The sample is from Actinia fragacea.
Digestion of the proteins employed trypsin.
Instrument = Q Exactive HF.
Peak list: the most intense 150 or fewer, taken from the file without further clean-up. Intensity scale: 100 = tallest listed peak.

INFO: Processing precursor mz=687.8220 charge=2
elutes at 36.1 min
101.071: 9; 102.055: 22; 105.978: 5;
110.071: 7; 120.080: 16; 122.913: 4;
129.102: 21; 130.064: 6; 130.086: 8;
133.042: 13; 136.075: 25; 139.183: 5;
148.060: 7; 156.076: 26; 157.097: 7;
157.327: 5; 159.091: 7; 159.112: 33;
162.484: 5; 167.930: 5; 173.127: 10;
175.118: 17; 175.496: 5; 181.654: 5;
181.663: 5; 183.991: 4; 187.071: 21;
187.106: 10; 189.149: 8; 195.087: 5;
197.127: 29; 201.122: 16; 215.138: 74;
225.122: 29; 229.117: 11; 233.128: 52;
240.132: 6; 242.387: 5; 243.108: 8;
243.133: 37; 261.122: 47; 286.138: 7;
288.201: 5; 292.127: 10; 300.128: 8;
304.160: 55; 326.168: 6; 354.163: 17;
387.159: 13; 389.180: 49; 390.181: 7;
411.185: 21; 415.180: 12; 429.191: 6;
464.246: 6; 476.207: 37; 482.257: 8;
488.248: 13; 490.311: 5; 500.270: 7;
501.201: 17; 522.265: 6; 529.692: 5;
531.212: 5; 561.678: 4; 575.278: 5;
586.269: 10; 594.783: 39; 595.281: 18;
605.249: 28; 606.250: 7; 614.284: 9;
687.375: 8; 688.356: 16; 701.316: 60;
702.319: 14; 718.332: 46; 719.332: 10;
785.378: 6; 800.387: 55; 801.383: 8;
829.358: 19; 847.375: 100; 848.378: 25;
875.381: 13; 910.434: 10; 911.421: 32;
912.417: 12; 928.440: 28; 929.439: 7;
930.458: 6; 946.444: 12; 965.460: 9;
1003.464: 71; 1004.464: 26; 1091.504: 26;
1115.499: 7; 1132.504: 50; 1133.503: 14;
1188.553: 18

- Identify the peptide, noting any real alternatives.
  ELEGVELEGDER (almost certain)

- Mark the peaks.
  a1 at 102.055, GV-CO internal at 129.102, GV internal at 157.097, y1 at 175.118, EG internal at 187.071, VE-CO internal at 201.122, a2 at 215.138, b2-H2O at 225.122, VE internal at 229.117, b2 at 243.133, EGV internal at 286.138, y2 at 304.160, b3-H2O at 354.163, b4-H2O at 411.185, EGVE internal at 415.180, b4 at 429.191, y4 at 476.207, y5 at 605.249, y5 13C at 606.250, y6 at 718.332, y6 13C at 719.332, y7-H2O at 829.358, y7 at 847.375, y7 13C at 848.378, y8-H2O at 928.440, y8-H2O 13C at 929.439, y8 at 946.444, y9 at 1003.464, y9 13C at 1004.464, y10 at 1132.504, y10 13C at 1133.503

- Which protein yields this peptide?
  Tropomyosin-2-like (LOC116295717, A0A6P8I3W1, Actinia tenebrosa), residues 95 to 106.

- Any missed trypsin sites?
  None.